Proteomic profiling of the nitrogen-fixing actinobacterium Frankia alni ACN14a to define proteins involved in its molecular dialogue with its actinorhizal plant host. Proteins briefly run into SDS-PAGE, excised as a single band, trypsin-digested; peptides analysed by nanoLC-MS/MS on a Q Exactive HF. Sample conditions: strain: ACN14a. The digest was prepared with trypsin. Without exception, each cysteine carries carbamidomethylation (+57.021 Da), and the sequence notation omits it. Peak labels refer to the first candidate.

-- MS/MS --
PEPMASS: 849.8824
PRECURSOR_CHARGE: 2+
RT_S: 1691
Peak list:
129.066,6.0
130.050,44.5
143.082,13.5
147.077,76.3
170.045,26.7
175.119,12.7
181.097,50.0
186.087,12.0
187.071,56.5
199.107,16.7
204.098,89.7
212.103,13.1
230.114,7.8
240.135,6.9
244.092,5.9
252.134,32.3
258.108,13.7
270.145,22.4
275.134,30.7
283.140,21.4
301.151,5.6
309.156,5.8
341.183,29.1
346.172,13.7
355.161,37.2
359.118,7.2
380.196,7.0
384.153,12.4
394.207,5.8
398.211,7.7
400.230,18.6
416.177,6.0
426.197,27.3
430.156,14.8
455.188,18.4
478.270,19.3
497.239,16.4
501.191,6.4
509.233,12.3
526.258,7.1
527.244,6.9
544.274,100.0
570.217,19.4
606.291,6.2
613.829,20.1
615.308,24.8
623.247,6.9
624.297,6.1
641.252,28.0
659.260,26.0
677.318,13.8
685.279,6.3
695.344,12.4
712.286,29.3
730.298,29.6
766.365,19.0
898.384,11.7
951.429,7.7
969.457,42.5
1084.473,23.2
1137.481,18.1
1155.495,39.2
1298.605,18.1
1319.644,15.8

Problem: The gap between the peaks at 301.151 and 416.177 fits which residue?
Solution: The match is aspartate (D): gap 115.026, residue mass 115.027.

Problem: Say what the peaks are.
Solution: 544.274 (y(6)), 204.098 (y(2)), 147.077 (y(1)), 187.071 (y(2)-NH3), 181.097 (internal PT-H2O), 130.050 (y(1)-NH3), 969.457 (y(11)), 1155.495 (b(14)), 355.161 (internal ADAP), 252.134 (internal APT-H2O), 275.134 (y(3)), 730.298 (b(9)), 712.286 (b(9)-H2O), 341.183 (internal APTA), 641.252 (b(8)-H2O), 426.197 (internal PAADA), 659.260 (b(8)), 615.308 (y(7)), 270.145 (internal APT), 283.140 (b(4)-H2O), 455.188 (b(6)-H2O), 1137.481 (b(14)-H2O), 199.107 (internal PT), 258.108 (y(3)-NH3), 346.172 (y(4)), 143.082 (b(2)), 212.103 (b(3)-H2O), 186.087 (y(2)-H2O), 898.384 (b(11)), 230.114 (b(3)), 951.429 (b(12)-H2O), 359.118 (internal DGAD), 526.258 (y(6)-H2O), 527.244 (y(6)-NH3), 240.135 (internal APA), 129.066 (y(1)-H2O), 416.177 (b(5)), 244.092 (internal ADG), 301.151 (b(4))

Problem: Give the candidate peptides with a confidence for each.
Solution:
#1 AASADGADAPAADAPTAAGQ 99%

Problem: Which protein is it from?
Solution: Small ribosomal subunit protein bS16 (rpsP, Q0RDP2), residues 129 to 148.

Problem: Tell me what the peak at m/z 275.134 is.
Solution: The identity of the m/z 275.134 peak is y(3): the last 3 residues (AGQ), charge 1+.